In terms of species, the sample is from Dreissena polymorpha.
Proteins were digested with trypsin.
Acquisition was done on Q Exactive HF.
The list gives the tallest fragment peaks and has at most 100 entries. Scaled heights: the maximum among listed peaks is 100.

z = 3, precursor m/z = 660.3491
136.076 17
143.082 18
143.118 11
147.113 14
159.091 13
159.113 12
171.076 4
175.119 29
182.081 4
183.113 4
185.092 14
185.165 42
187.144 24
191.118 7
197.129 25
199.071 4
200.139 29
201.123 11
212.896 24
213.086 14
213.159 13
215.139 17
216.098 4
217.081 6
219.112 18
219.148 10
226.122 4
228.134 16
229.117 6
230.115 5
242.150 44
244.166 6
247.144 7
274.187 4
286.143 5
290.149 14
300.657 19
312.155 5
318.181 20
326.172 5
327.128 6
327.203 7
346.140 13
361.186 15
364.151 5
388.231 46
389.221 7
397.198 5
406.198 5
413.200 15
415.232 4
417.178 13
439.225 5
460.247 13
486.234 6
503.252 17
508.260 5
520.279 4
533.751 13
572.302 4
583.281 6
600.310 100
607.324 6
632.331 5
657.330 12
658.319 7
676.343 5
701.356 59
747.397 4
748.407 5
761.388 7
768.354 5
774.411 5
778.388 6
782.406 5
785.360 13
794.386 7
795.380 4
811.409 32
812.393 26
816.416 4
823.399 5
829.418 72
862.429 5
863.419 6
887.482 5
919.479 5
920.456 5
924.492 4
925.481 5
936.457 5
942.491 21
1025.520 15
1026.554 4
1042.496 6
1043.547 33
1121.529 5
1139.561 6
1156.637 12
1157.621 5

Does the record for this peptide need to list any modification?
No, there is none to report.

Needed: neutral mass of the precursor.
1978.025 Da, from (m/z − 1.00728) × 3.

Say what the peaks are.
| m/z | ion |
|---|---|
| 143.082 | b2 |
| 175.119 | y1 |
| 185.092 | int PD-CO |
| 187.144 | int IT-CO |
| 191.118 | int FA-CO |
| 197.129 | int IT-H2O |
| 199.071 | int SE-H2O |
| 213.086 | int PD |
| 215.139 | int IT |
| 217.081 | int SE |
| 219.112 | int FA |
| 219.148 | int VF-CO |
| 230.115 | int QT |
| 242.150 | b3 |
| 247.144 | int VF |
| 274.187 | y2 |
| 300.657 | y5 2+ |
| 318.181 | int AVF |
| 327.128 | int PDN |
| 346.140 | int FSE-H2O |
| 364.151 | int FSE |
| 388.231 | y3 |
| 389.221 | b4 |
| 486.234 | y4-NH3 |
| 503.252 | y4 |
| 583.281 | y5-NH3 |
| 600.310 | y5 |
| 607.324 | b6 |
| 676.343 | b7-H2O |
| 701.356 | y6 |
| 811.409 | y7-H2O |
| 812.393 | y7-NH3 |
| 823.399 | b8 |
| 829.418 | y7 |
| 924.492 | y8-H2O |
| 925.481 | y8-NH3 |
| 942.491 | y8 |
| 1043.547 | y9 |
| 1156.637 | y10 |

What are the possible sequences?
AAVFAFSEITIQTPDNVR - near certain, 99%

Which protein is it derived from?
Alpha-2-macroglobulin (DPMN_107739, A0A9D4K7I7), residues 176 to 193.